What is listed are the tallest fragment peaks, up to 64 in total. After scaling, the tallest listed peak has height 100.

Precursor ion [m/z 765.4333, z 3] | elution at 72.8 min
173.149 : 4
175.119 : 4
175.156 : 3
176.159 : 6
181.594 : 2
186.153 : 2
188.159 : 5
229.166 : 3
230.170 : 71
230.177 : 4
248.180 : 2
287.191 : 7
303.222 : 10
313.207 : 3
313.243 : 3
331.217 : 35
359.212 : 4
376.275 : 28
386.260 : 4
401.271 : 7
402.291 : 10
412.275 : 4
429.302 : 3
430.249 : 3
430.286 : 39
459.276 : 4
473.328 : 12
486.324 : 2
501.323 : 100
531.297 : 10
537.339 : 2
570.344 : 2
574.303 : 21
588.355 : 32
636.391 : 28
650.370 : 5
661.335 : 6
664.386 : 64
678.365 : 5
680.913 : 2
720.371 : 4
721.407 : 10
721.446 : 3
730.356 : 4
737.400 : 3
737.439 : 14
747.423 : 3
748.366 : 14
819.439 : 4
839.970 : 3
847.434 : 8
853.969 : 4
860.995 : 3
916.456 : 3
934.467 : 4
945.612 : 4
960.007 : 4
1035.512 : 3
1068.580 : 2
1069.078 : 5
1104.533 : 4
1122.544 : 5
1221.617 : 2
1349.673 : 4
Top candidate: (tmt)-TQN(deam)SSVSTSVQK(tmt)PDK(tmt) - 0.99
Theoretical neutral mass: 2293.2734 Da; Explained intensity: 43%; Measured neutral mass: 2293.278 Da; Residues whose order the peaks leave open: P13-D14
Fragment matches: {"tag ion": 230.170, "b1+": 331.217, "y3+": 588.355, "y1+": 376.275, "b3+": 574.303, "b5+": 748.366, "a1+": 303.222, "b6+": 847.434, "b4+": 661.335, "b9+": 1122.544, "b14++": 960.007, "a5+": 720.371, "b11+": 1349.673, "b12++": 853.969, "a6+": 819.439, "b7+": 934.467, "b2+": 459.276, "b5-H2O+": 730.356, "b9-H2O+": 1104.533, "y4+": 945.612, "b8+": 1035.512, "y12++": 860.995, "b7-H2O+": 916.456, "b10+": 1221.617, "y3-H2O+": 570.344, "y8++": 680.913, "y5++": 537.339}

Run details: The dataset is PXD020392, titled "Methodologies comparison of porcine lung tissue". Species: Sus scrofa domesticus. Sample conditions: material: lung tissue; tmt mix: control and hydrogen sulfide inhalation lung samples; fraction: fraction 4. Protease for the digest: trypsin. Fragmentation: HCD; instrument: Orbitrap Fusion Lumos.